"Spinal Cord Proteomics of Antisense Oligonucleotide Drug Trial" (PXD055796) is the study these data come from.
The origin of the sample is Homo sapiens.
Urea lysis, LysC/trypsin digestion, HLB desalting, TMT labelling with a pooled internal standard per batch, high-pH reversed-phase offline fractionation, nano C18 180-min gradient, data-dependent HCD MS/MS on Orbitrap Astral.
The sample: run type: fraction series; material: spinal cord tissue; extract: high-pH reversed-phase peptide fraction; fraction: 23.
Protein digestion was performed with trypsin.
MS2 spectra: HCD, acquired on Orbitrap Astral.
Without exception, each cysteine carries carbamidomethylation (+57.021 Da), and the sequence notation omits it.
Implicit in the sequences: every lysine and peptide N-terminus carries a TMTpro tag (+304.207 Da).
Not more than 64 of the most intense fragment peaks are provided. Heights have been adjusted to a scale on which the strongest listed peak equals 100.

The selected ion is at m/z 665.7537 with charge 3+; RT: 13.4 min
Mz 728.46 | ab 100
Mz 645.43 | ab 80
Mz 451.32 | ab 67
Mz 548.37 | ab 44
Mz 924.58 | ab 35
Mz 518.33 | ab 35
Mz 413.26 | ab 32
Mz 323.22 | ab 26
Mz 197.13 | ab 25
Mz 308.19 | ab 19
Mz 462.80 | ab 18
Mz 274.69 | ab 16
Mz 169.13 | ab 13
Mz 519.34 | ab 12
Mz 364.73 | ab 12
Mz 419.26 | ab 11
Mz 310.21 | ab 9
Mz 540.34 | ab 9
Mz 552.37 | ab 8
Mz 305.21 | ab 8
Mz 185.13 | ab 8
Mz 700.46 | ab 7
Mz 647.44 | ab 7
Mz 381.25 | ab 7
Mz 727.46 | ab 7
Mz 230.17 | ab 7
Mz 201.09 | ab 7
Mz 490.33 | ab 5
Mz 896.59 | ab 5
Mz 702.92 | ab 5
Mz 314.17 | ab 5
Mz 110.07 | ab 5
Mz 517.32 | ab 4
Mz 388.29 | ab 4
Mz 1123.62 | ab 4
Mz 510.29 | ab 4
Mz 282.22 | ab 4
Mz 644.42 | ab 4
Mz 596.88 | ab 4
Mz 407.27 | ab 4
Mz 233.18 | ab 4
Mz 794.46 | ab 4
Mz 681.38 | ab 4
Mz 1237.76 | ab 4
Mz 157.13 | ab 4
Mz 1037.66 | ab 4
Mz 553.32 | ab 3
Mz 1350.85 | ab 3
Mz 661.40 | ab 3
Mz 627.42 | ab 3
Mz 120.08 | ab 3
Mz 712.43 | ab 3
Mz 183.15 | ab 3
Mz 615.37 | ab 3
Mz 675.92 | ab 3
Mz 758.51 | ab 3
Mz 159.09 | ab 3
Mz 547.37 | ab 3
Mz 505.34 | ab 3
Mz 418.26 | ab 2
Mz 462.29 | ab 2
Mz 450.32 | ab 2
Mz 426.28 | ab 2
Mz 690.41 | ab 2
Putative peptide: NVPLPVIAELPPK
Match probability: 0.99
Competing matches: none
Mods: only the fixed ones
Formula: C82[13C]14H161N17[15N]4O23
Bonds covered: 10 of 12
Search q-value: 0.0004
Neutral mass: 1994.239 Da
Order taken from the database: P5-V6, A8-E9
Marked peaks: 157.13 (internal IA-CO) | 169.13 (internal VP-CO) | 185.13 (internal IA) | 197.13 (internal VP) | 201.09 (internal AE) | 274.69 (y(2) 2+) | 305.21 (tag ion) | 310.21 (internal VPL) | 314.17 (internal IAE) | 323.22 (y(3) 2+) | 381.25 (internal PVIA) | 407.27 (internal VPLP) | 419.26 (b(1)) | 451.32 (y(1)) | 490.33 (a(2)) | 510.29 (internal PVIAE) | 518.33 (b(2)) | 548.37 (y(2)) | 615.37 (b(3)) | 627.42 (y(3)-H2O) | 645.43 (y(3)) | 700.46 (a(4)) | 728.46 (b(4)) | 758.51 (y(4)) | 896.59 (a(6)) | 924.58 (b(6)) | 1037.66 (b(7)) | 1237.76 (b(9))